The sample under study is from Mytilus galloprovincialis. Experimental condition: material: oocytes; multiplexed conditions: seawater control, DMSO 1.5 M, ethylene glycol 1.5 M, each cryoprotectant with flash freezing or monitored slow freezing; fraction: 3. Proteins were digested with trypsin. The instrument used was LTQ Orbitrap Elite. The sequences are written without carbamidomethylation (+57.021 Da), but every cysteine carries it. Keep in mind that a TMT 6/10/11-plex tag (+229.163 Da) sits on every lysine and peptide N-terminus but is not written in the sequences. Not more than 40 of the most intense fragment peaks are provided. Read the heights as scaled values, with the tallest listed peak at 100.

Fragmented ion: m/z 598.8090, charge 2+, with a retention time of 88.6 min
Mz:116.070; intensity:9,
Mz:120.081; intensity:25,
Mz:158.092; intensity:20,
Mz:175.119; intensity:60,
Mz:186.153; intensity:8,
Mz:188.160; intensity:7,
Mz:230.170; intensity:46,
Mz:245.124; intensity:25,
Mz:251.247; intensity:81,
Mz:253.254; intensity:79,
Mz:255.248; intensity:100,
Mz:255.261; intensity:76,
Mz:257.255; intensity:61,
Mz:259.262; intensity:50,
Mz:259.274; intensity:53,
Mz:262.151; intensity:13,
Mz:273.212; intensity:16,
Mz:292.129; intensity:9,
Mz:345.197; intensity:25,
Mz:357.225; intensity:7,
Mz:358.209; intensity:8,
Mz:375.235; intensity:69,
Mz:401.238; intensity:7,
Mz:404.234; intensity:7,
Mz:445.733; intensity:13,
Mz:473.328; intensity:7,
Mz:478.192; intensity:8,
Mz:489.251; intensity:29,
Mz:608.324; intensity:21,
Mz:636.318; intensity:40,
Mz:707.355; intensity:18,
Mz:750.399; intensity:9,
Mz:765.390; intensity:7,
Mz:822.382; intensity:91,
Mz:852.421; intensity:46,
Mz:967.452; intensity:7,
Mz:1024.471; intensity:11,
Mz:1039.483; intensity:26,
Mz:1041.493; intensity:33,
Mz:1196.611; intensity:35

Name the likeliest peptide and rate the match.
DSGFADLSR
Confidence: secure, 99%
Alternatives: -

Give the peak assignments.
imm F (120.081) | y1-NH3 (158.092) | y1 (175.119) | cleaved tag (230.170) | y2-NH3 (245.124) | y2 (262.151) | internal-SGF (292.129) | b1 (345.197) | y3-H2O (357.225) | y3-NH3 (358.209) | y3 (375.235) | a2 (404.234) | b3 (489.251) | a4 (608.324) | b4 (636.318) | b5 (707.355) | y7 (765.390) | b6 (822.382) | y8 (852.421) | p (1196.611)

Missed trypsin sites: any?
Zero.

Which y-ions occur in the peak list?
y1, y2, y3, y7 and y8.

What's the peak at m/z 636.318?
The peak at m/z 636.318 is assigned to b4, which represents the first 4 residues (DSGF), charge 1+.